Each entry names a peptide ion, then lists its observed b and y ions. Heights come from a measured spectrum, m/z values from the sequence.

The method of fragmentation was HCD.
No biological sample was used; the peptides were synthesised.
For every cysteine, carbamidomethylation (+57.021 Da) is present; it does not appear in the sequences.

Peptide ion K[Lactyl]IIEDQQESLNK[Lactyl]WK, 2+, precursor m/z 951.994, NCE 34
<peaks>
314.207 (100) b(2)
1589.781 (46) y(12)
647.351 (39) y(4)
427.292 (39) b(3)
847.467 (37) y(6)
1476.697 (36) y(11)
147.113 (34) y(1)
533.308 (33) y(3)
1347.654 (30) y(10)
976.510 (29) y(7)
333.192 (27) y(2)
1104.568 (20) y(8)
1232.627 (18) y(9)
760.435 (14) y(5)
671.361 (5) b(5)
556.334 (5) b(4)
</peaks>

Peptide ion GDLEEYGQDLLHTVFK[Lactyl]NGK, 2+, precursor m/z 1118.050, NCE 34
<peaks>
1002.537 (100) y(8)
665.362 (90) y(5)
286.140 (77) b(3)
318.177 (65) y(3)
1528.812 (63) y(13)
518.293 (62) y(4)
147.113 (58) y(1)
865.478 (57) y(7)
415.182 (52) b(4)
1115.621 (35) y(9)
764.430 (30) y(6)
204.134 (30) y(2)
707.288 (29) b(6)
846.441 (28) y(14)++
1370.622 (27) b(12)
1691.875 (23) y(14)
</peaks>

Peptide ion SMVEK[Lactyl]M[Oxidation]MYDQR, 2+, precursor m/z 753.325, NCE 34
<peaks>
303.178 (100) y(2)
219.080 (78) b(2)
712.308 (42) y(5)
175.119 (39) y(1)
859.344 (34) y(6)
1188.502 (28) y(8)
1059.460 (25) y(7)
581.268 (24) y(4)
418.204 (18) y(3)
318.148 (17) b(3)
1287.571 (12) y(9)
530.234 (6) y(7)++
447.191 (5) b(4)
</peaks>

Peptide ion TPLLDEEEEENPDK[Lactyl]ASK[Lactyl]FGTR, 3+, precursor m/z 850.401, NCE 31
<peaks>
838.442 (100) y(7)
767.405 (77) y(6)
625.822 (68) y(10)++
480.257 (66) y(4)
175.119 (45) y(1)
1250.638 (40) y(10)
1038.558 (39) y(8)
1056.473 (36) b(9)
333.188 (32) y(3)
927.431 (28) b(8)
798.388 (27) b(7)
1299.559 (19) b(11)
1153.585 (19) y(9)
1185.516 (19) b(10)
540.303 (18) b(5)
669.345 (17) b(6)
680.373 (16) y(5)
312.192 (16) b(3)
276.167 (9) y(2)
1364.680 (8) y(11)
425.276 (7) b(4)
1005.450 (6) y(16)++
199.108 (6) b(2)
811.886 (4) y(13)++
747.365 (3) y(12)++
682.844 (3) y(11)++
340.690 (2) y(5)++
1511.638 (2) b(13)
1396.611 (2) b(12)
935.415 (1) b(16)++
1176.048 (1) y(19)++
1711.755 (1) b(14)
</peaks>

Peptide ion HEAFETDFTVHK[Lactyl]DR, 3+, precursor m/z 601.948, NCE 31
<peaks>
175.119 (100) y(1)
627.321 (68) y(4)
314.164 (68) y(4)++
267.109 (65) b(2)
827.437 (42) y(6)
830.332 (42) b(7)
487.756 (36) y(7)++
726.389 (35) y(5)
490.262 (34) y(3)
769.368 (22) y(12)++
977.400 (18) b(8)
290.146 (15) y(2)
974.505 (15) y(7)
363.698 (15) y(5)++
614.257 (14) b(5)
1089.532 (14) y(8)
733.849 (14) y(11)++
485.214 (13) b(4)
338.146 (13) b(3)
414.222 (12) y(6)++
595.794 (10) y(9)++
1078.448 (9) b(9)
660.315 (7) y(10)++
715.305 (7) b(6)
1177.516 (5) b(10)
539.727 (4) b(9)++
1319.623 (4) y(10)
833.889 (3) y(13)++
358.156 (3) b(6)++
1190.580 (3) y(9)
545.270 (2) y(8)++
815.363 (1) b(13)++
307.632 (1) b(5)++
415.669 (1) b(7)++
1314.575 (1) b(11)
657.791 (1) b(11)++
</peaks>

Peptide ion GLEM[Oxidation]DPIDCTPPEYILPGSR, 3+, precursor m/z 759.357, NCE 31
<peaks>
564.806 (100) y(10)++
416.225 (35) y(4)
1031.552 (30) y(9)
175.119 (24) y(1)
1128.605 (21) y(10)
529.309 (20) y(5)
516.280 (17) y(9)++
805.457 (16) y(7)
171.113 (16) b(2)
772.355 (10) b(7)
659.271 (9) b(6)
934.499 (9) y(8)
300.155 (9) b(3)
642.393 (8) y(6)
447.191 (8) b(4)
562.218 (7) b(5)
887.382 (6) b(8)
319.172 (5) y(3)
208.616 (5) y(4)++
262.151 (4) y(2)
265.158 (3) y(5)++
752.859 (2) y(13)++
1229.652 (1) y(11)
809.401 (1) y(14)++
1148.460 (1) b(10)
</peaks>

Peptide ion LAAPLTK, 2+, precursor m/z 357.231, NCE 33
<peaks>
458.297 (100) y(4)
248.160 (93) y(2)
185.128 (41) b(2)
600.372 (36) y(6)
529.334 (29) y(5)
147.113 (15) y(1)
361.245 (14) y(3)
229.652 (9) y(4)++
353.218 (6) b(4)
256.166 (3) b(3)
265.171 (2) y(5)++
</peaks>

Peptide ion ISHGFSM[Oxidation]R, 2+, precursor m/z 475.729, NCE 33
<peaks>
542.272 (100) b(5)
175.119 (20) y(1)
395.204 (18) b(4)
388.673 (6) b(7)++
409.186 (6) y(3)
338.182 (3) b(3)
613.276 (2) y(5)
556.255 (1) y(4)
201.123 (1) b(2)
776.340 (1) b(7)
322.154 (1) y(2)
</peaks>

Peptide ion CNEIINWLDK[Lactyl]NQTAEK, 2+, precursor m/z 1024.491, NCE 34
<peaks>
1005.485 (100) y(8)
1118.569 (94) y(9)
1418.691 (83) y(11)
890.458 (76) y(7)
690.342 (66) y(6)
1304.648 (64) y(10)
448.240 (50) y(4)
1531.775 (46) y(12)
347.193 (33) y(3)
576.299 (29) y(5)
147.113 (25) y(1)
276.155 (18) y(2)
1644.859 (9) y(13)
</peaks>

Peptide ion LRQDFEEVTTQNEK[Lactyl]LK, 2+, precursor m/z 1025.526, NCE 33
<peaks>
1017.500 (100) b(8)
513.278 (79) b(4)
918.432 (74) b(7)
1590.740 (65) b(13)
460.313 (63) y(3)
260.197 (51) y(2)
147.113 (49) y(1)
703.398 (39) y(5)
1347.654 (37) b(11)
589.356 (31) y(4)
789.389 (30) b(6)
1118.548 (30) b(9)
1033.552 (29) y(8)
1219.595 (24) b(10)
1461.697 (24) b(12)
932.505 (21) y(7)
795.873 (18) b(13)++
831.457 (16) y(6)
1790.856 (16) b(14)
270.192 (16) b(2)
1132.621 (15) y(9)
1261.663 (12) y(10)
</peaks>

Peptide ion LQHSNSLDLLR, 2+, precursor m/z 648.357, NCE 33
<peaks>
917.505 (100) y(8)
527.786 (80) y(9)++
1054.564 (78) y(9)
830.473 (38) y(7)
401.287 (31) y(3)
175.119 (22) y(1)
379.209 (21) b(3)
716.430 (15) y(6)
242.150 (12) b(2)
629.398 (7) y(5)
516.314 (6) y(4)
895.427 (5) b(8)
288.203 (4) y(2)
591.815 (3) y(10)++
466.241 (3) b(4)
1008.511 (2) b(9)
580.284 (2) b(5)
</peaks>

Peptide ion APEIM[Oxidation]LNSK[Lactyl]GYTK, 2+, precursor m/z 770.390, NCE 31
<peaks>
298.140 (100) b(3)
169.097 (79) b(2)
734.871 (73) y(12)++
1129.556 (58) y(9)
982.520 (57) y(8)
869.436 (53) y(7)
147.113 (42) y(1)
468.245 (40) y(4)
248.160 (39) y(2)
755.393 (31) y(6)
558.259 (26) b(5)
411.224 (24) y(3)
1242.640 (24) y(10)
1371.682 (20) y(11)
671.343 (19) b(6)
668.361 (6) y(5)
565.282 (5) y(9)++
785.386 (4) b(7)
697.337 (3) b(12)++
1393.667 (3) b(12)
1468.735 (1) y(12)
</peaks>

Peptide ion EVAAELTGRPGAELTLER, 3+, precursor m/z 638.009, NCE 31
<peaks>
842.455 (100) y(16)++
706.896 (95) y(13)++
771.418 (88) y(14)++
650.354 (69) y(12)++
229.118 (61) b(2)
806.936 (54) y(15)++
175.119 (52) y(1)
599.831 (27) y(11)++
300.155 (26) b(3)
493.269 (23) y(9)++
985.531 (19) y(9)
631.377 (11) y(5)
259.650 (8) y(4)++
444.743 (7) y(8)++
500.235 (6) b(5)
209.126 (6) y(3)++
760.420 (6) y(6)
464.248 (5) b(9)++
371.193 (5) b(4)
417.246 (4) y(3)
714.367 (2) b(7)
831.457 (2) y(7)
</peaks>